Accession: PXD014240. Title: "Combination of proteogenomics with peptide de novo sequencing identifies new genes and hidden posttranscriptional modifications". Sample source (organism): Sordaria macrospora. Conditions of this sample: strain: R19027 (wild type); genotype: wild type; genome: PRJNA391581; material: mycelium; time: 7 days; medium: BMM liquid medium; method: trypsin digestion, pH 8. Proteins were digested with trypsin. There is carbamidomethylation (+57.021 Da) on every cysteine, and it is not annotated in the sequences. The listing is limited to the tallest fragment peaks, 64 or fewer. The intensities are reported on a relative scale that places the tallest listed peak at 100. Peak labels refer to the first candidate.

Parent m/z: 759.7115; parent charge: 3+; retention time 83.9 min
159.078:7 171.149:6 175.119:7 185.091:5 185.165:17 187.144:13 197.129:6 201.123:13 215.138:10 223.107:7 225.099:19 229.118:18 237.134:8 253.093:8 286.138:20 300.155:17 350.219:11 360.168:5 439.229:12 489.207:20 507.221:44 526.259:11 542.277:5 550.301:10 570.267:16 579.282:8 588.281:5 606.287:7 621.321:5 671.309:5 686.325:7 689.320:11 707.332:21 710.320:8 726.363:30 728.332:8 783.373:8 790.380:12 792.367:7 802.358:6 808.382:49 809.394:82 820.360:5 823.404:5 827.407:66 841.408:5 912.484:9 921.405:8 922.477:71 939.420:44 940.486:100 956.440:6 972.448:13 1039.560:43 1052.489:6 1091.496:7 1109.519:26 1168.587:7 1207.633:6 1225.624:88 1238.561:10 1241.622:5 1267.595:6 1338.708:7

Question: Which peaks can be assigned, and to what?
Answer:
- y_4, 507.221
- y_5, 606.287
- y_6, 707.332
- y_7, 808.382
- y_8, 939.420
- y_9, 1052.489
- y_10, 1109.519
- y_11, 1238.561
- b_3, 350.219
- b_5, 579.282
- b_6, 726.363
- b_7, 827.407
- b_8, 940.486
- b_9, 1039.560
- b_10, 1168.587
- b_11, 1225.624
- b_12, 1338.708
- y_4-H2O, 489.207
- y_5-H2O, 588.281
- y_6-H2O, 689.320
- y_7-H2O, 790.380
- y_8-H2O, 921.405
- b_7-H2O, 809.394
- b_8-H2O, 922.477
- b_11-H2O, 1207.633
- a_2, 185.165
- internal TI-CO, 187.144
- internal TI-H2O, 197.129
- internal TV, 201.123
- internal TI, 215.138
- internal HS, 225.099
- internal VE, 229.118
- internal VH, 237.134
- internal HD, 253.093
- internal VEG, 286.138
- internal EGL, 300.155
- internal TTVH, 439.229

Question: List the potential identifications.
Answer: VIHDNFTIVEGLMTTVHSYT
Confidence: near certain

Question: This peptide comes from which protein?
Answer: Glyceraldehyde-3-phosphate dehydrogenase (GPD, Q8WZN0), residues 162 to 181.

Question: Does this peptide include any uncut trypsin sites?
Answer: There are none.

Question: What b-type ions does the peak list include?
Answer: b3, b5, b6, b7, b8, b9, b10, b11 and b12.

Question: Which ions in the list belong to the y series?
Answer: y4, y5, y6, y7, y8, y9, y10 and y11.